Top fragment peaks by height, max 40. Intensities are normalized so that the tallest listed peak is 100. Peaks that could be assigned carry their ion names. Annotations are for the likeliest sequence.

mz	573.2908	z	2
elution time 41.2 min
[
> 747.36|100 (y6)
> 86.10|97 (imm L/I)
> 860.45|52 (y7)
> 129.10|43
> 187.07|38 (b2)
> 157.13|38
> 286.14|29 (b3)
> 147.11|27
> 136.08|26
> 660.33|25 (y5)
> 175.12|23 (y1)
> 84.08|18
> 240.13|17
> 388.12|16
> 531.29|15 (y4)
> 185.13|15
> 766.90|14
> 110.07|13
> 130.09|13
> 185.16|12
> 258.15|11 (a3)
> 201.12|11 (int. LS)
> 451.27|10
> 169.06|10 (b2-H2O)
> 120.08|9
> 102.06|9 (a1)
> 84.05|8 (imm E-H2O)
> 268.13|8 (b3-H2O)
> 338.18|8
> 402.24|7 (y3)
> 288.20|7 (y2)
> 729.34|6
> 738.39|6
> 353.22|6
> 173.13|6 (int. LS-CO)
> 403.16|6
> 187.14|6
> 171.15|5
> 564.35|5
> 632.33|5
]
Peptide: EGVLSEENLR
Estimated confidence: high, 90%
Chemical formula: C47H80N14O19
Calculated mass: 1144.5724 Da
Error: -4.7 ppm
Backbone bonds with an ion: 8 of 9
Protein: Tr-type G domain-containing protein (A0A7M7G7I0)
Residues: 675-684
Observed mass: 1144.567 Da

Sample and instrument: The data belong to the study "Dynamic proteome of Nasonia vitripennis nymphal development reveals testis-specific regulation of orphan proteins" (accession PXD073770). Sample from Nasonia vitripennis. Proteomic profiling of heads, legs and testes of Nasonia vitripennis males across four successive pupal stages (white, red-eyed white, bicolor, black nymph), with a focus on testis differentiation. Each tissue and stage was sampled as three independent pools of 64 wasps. Protease used: trypsin. Source instrument: Q Exactive HF.